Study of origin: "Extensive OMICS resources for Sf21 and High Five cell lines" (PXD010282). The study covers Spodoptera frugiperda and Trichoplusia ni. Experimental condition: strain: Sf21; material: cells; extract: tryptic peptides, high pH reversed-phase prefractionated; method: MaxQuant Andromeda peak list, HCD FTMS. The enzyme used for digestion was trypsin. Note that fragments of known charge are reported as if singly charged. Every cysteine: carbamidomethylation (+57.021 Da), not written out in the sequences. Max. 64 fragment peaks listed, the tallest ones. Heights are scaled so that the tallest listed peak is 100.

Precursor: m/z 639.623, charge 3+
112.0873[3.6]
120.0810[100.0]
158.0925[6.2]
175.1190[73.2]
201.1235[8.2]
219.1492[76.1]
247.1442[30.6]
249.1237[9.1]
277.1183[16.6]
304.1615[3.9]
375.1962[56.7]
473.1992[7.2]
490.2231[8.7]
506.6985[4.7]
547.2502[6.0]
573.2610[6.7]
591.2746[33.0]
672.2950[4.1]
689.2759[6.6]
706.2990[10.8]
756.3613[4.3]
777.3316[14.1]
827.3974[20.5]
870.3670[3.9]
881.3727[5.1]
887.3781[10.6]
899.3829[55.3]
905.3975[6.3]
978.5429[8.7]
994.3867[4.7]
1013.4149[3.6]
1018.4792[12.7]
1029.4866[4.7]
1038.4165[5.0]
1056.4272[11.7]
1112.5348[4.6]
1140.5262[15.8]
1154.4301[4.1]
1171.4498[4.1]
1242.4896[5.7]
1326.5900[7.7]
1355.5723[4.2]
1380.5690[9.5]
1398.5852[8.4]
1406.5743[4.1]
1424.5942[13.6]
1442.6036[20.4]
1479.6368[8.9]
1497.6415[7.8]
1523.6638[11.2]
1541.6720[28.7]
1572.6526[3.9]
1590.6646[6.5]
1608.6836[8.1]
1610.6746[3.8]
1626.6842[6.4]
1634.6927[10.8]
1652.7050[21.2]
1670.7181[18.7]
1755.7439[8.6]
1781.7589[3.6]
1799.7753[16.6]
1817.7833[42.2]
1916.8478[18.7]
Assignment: VFEVSLADLQADTDAER and a calcium ion in place of two protons (+37.947 Da), position not fixed by the fragments (prob. 90%)
Protein: Small ribosomal subunit protein eS1 (Q95V35); Taxon: Spodoptera frugiperda; Precursor neutral mass: 1915.847 Da
Fragment matches:
120.0810: immonium F
219.1492: a(2)
175.1190: y(1)
375.1962: y(3)
899.3829: b(8)
1817.7833: y(16)
591.2746: y(5)
247.1442: b(2)
1541.6720: y(14)
1652.7050: y(15)-H2O
1442.6036: y(13)
1916.8478: parent
1670.7181: y(15)
277.1183: FE internal
1799.7753: y(16)-H2O
1140.5262: b(10)
777.3316: y(7)
1424.5942: y(13)-H2O
1018.4792: y(9)
1523.6638: y(14)-H2O
706.2990: y(6)
887.3781: y(8)-H2O
249.1237: FE-CO internal
490.2231: y(4)
201.1235: SL internal
1326.5900: b(12)
473.1992: y(4)-NH3
573.2610: y(5)-H2O
689.2759: y(6)-NH3
905.3975: y(8)
158.0925: y(1)-NH3
1242.4896: y(11)
881.3727: b(8)-H2O
1112.5348: a(10)
1355.5723: y(12)
1154.4301: y(10)-NH3
1171.4498: y(10)
304.1615: y(2)
112.0873: immonium R-NH3